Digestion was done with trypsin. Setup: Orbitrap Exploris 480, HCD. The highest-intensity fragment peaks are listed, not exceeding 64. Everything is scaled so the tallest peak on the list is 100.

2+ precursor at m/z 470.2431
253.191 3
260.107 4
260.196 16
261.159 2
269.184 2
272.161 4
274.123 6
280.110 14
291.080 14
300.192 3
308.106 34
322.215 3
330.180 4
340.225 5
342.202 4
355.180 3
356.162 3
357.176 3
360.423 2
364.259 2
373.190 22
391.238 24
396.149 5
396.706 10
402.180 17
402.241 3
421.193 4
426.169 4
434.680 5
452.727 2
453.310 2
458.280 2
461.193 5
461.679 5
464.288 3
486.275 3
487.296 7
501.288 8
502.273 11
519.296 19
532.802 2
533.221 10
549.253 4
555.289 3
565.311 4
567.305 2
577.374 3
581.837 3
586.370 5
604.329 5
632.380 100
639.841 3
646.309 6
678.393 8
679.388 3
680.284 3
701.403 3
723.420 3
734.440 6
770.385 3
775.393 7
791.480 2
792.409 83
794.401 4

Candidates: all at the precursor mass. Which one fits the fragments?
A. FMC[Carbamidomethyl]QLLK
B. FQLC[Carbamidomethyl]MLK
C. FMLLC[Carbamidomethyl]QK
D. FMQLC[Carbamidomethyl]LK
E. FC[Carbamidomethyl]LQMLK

E.

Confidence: 99%
Peaks accounted for: int QM at 260.107 | y2 at 260.196 | int C[Carbamidomethyl]L at 274.123 | a2 at 280.110 | b2 at 308.106 | int LQM at 373.190 | y3 at 391.238 | y6^2 at 396.706 | int C[Carbamidomethyl]LQ at 402.180 | b3 at 421.193 | int LQML at 486.275 | y4-H2O at 501.288 | y4-NH3 at 502.273 | y4 at 519.296 | int C[Carbamidomethyl]LQM at 533.221 | b4 at 549.253 | y5 at 632.380 | b5 at 680.284 | y6 at 792.409